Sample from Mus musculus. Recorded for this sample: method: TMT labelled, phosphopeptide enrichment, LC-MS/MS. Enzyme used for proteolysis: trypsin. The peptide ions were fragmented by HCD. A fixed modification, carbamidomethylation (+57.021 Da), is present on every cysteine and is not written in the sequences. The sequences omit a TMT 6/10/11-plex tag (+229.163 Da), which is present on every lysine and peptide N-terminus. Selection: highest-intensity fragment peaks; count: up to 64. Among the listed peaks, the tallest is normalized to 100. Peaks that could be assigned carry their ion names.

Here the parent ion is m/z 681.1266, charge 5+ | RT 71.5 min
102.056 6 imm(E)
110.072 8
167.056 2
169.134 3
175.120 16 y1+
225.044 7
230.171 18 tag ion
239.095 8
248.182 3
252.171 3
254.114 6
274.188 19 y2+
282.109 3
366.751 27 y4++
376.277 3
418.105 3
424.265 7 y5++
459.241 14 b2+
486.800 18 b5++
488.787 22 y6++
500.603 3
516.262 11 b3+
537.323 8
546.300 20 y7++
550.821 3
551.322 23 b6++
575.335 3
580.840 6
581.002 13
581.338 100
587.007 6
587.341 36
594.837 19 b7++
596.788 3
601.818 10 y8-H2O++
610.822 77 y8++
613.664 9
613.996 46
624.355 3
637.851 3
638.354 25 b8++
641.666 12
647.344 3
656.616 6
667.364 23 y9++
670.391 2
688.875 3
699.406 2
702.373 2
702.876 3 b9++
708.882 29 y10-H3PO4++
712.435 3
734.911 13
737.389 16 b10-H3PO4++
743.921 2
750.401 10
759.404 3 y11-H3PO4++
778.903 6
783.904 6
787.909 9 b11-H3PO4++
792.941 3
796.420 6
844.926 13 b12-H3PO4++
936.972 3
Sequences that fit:
- NDGVKESSES[+79.9663]TNTT[+79.9663]IEDEDTKVR, 65%
- NDGVKESSEST[+79.9663]NTT[+79.9663]IEDEDTKVR, 15%
- NDGVKESSES[+79.9663]TNT[+79.9663]TIEDEDTKVR, 10%
Too few site-determining ions to place the modification firmly.
From protein: Calcium/calmodulin-dependent protein kinase type II subunit alpha (Camk2a, P11798)
Observed mass: 3400.597 Da